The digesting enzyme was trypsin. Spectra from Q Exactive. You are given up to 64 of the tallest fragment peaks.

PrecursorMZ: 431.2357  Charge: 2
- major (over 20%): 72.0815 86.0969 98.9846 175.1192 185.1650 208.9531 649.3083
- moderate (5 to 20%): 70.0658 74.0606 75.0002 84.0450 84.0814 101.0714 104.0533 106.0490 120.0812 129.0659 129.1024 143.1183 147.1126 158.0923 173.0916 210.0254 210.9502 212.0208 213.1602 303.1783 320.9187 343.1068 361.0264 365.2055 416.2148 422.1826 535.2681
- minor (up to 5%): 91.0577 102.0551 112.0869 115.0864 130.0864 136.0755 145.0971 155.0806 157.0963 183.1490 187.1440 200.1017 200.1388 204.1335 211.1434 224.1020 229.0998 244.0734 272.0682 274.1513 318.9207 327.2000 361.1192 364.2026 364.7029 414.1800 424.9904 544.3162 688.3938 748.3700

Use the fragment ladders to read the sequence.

From precursor m/z 431.2357 and charge 2+, the neutral mass comes to 860.457 Da.

y ladder (C-terminus first), start = water + proton (19.018):
y1 175.1192: +156.1014 = R
y3 422.1826: +247.0634 = a gap consistent with C(+57.02) + S
y4 535.2681: +113.0855 = L/I
y5 649.3083: +114.0402 = N
y6 748.3700: +99.0617 = V
Gap between the last y ion and the whole peptide (MH+): 113.09 = L/I

b ladder from the N-terminus, baseline proton = 1.007:
b2 213.1602: +212.1529 = a gap consistent with L/I + V
b3 327.2000: +114.0398 = N

Putting the steps together: LVNL[247.0634]R. This is not a full sequence. L = Leu or Ile.

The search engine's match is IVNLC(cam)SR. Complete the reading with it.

C(cam)S accounts for the 247.0634 gap (calc. 247.063).
The whole peptide comes to 860.454 Da, against 860.457 measured.

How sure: very high, 99%
Identified fragments: Imm-V at 72.0815, Imm-L/I at 86.0969, Imm-R-NH3 at 112.0869, y1-NH3 at 158.0923, y1 at 175.1192, a2 at 185.1650, b2 at 213.1602, b3 at 327.2000, y3 at 422.1826, y4 at 535.2681, y5 at 649.3083, y6 at 748.3700